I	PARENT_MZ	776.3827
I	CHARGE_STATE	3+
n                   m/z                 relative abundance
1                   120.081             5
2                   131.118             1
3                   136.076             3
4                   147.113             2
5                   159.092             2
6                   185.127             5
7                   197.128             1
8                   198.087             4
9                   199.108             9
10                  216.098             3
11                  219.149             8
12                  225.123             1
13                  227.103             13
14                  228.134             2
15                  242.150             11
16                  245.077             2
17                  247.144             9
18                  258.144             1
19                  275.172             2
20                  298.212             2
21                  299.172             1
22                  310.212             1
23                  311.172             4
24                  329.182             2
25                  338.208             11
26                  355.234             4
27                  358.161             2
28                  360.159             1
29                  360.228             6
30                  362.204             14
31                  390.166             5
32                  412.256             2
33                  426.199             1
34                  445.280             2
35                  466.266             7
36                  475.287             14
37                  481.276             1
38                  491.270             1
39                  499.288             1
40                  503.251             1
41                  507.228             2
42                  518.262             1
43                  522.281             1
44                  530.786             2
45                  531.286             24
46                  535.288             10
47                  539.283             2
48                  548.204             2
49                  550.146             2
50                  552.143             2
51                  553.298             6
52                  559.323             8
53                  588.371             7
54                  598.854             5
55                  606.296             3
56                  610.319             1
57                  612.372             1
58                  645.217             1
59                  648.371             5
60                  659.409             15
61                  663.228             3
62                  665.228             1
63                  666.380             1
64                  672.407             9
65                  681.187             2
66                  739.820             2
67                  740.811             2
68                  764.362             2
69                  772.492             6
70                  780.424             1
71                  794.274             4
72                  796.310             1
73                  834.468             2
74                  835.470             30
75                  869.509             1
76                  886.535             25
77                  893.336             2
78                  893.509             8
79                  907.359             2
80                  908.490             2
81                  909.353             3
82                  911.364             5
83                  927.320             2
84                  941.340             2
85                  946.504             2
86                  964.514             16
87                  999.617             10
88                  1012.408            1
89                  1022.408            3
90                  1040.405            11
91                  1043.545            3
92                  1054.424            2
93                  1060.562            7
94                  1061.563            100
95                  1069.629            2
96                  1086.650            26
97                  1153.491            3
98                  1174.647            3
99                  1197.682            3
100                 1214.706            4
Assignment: VFIMDSCDELIPEYLNFIR(+10.01) [very high]
Mods: a heavy SILAC label on R19 | Elemental formula: C100[13C]6H161N19[15N]4O31S2 | Theoretical neutral mass: 2326.1253 Da | Error: +0.4 ppm | Matched intensity: 51% | Bond coverage: 15 of 18 | Source protein: Heat shock protein HSP 90-beta (HSP90AB1, P08238) | Protein positions: 360-378 | Order not fixed by the main ion series: V1-F2, S6-D8
Fragment matches:
1061.56	y8
835.47	y6
531.29	y8++
964.51	y7
227.10	PE internal
1040.41	b9
247.14	b2
199.11	PE-CO internal
672.41	y5
559.32	y4
219.15	a2
360.23	b3
185.13	y1
390.17	PEY internal
911.36	b8
120.08	imm(F)
1153.49	b10
136.08	imm(Y)
1174.65	y9
606.30	b5
445.28	y3
298.21	y2
507.23	FIMD internal
228.13	LN internal
245.08	DE internal
358.16	DEL internal
764.36	PEYLNF internal
946.50	y7-H2O
360.16	IMD internal
491.27	b4
522.28	y8-H2O++
1012.41	a9
503.25	IPEY internal

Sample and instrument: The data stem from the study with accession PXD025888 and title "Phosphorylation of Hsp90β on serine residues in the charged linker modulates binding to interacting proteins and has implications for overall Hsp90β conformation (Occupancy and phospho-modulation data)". The sample material stems from Homo sapiens. Analysis was carried out on Orbitrap Fusion.